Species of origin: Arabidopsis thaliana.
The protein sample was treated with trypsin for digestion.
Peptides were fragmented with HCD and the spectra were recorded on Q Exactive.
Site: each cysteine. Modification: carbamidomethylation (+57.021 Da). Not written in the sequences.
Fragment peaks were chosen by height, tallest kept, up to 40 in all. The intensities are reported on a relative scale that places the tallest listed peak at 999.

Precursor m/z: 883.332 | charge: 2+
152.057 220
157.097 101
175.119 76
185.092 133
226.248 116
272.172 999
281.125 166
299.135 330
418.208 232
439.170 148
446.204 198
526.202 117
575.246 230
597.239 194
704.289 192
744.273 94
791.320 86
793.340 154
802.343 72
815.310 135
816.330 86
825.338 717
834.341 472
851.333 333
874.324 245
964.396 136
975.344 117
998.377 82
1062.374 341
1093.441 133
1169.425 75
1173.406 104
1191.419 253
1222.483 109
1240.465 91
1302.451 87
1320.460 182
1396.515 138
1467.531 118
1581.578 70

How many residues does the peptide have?
Residues: 15.

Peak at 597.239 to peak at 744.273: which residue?
They sit 147.034 apart, and that matches methionine (M) with oxidation (residue mass 147.035).

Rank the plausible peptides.
PSNFEESCAM(ox)ASS(ph)PR [0.98]

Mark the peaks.
272.172 y2; 834.341 parent-H3PO4²⁺; 1062.374 y9; 851.333 parent-CH4SO²⁺; 299.135 b3; 1191.419 y10; 874.324 parent-H2O²⁺; 418.208 a4; 575.246 b5; 446.204 b4; 597.239 y5; 704.289 b6; 1320.460 y11; 281.125 b3-H2O; 439.170 y3; 1396.515 b13-H3PO4; 964.396 y9-H3PO4; 815.310 y7; 1093.441 y10-H3PO4; 185.092 b2; 1467.531 y12; 975.344 y8; 526.202 y4; 1222.483 y11-H3PO4; 1173.406 y10-H2O; 157.097 a2; 744.273 y6; 1240.465 b11; 1302.451 y11-H2O; 791.320 b7; 998.377 y9-CH4SO; 175.119 y1; 1169.425 b10; 1581.578 y13

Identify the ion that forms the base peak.
The signal at m/z 272.172 corresponds to y2, namely the last 2 residues (PR), charge 1+.